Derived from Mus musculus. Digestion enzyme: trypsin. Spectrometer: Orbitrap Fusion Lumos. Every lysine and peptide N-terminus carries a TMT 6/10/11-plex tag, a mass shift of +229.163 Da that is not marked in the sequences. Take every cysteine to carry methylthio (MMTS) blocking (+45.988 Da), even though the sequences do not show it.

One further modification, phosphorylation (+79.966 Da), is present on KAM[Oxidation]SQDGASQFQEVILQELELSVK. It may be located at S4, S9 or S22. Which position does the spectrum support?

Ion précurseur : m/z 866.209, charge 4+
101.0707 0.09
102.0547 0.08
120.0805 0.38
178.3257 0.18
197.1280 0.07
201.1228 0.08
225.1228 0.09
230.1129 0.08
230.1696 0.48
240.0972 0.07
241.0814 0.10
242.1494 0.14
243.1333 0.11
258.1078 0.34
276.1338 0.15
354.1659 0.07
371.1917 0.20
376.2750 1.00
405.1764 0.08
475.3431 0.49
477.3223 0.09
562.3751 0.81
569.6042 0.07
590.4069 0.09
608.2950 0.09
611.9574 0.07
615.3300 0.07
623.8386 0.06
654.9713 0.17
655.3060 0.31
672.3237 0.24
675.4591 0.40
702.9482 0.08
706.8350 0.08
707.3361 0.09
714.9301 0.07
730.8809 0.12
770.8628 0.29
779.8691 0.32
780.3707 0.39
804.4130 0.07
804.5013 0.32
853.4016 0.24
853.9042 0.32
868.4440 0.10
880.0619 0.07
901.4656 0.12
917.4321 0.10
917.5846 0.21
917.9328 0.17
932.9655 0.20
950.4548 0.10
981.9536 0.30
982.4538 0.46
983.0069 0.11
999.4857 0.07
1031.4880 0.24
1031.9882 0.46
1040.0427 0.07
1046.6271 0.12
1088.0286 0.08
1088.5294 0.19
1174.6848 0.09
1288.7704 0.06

The observation of b6²⁺ at 608.2950 and b8²⁺ at 672.3237 is consistent with S4 and inconsistent with S9. y3 at 562.3751, y4 at 675.4591 and y5 at 804.5013 can be matched with the modification on S4, but not with it on S22. Position of the modification: S4. Written out: KAM[Oxidation]S[Phospho]QDGASQFQEVILQELELSVK.

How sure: 98%
Fragment matches:
y1: 376.2750
y2: 475.3431
y3: 562.3751
y4: 675.4591
y5: 804.5013
y6: 917.5846
y7: 1046.6271
y8: 1174.6848
b6²⁺: 608.2950
b8²⁺: 672.3237
b10²⁺: 779.8691
b11²⁺: 853.4016
b12²⁺: 917.4321
b13²⁺: 981.9536
b14²⁺: 1031.4880
b15²⁺: 1088.0286
b9-H2O²⁺: 706.8350
b10-H3PO4²⁺: 730.8809
b10-H2O²⁺: 770.8628
b11-H3PO4²⁺: 804.4130
b12-H3PO4²⁺: 868.4440
b13-H3PO4²⁺: 932.9655
int LS: 201.1228
int EL-H2O: 225.1228
int QE-CO: 230.1129
int QE-H2O: 240.0972
int LQ: 242.1494
int EL: 243.1333
int QE: 258.1078
int QF: 276.1338
int LQE: 371.1917
int FQE: 405.1764
immonium Q: 101.0707
immonium E: 102.0547
immonium F: 120.0805
intact tag: 230.1696
b9-H2O²⁺ iso1: 707.3361
b10²⁺ iso1: 780.3707
b11²⁺ iso1: 853.9042
b12²⁺ iso1: 917.9328
b13²⁺ iso1: 982.4538
b14²⁺ iso1: 1031.9882
b15²⁺ iso1: 1088.5294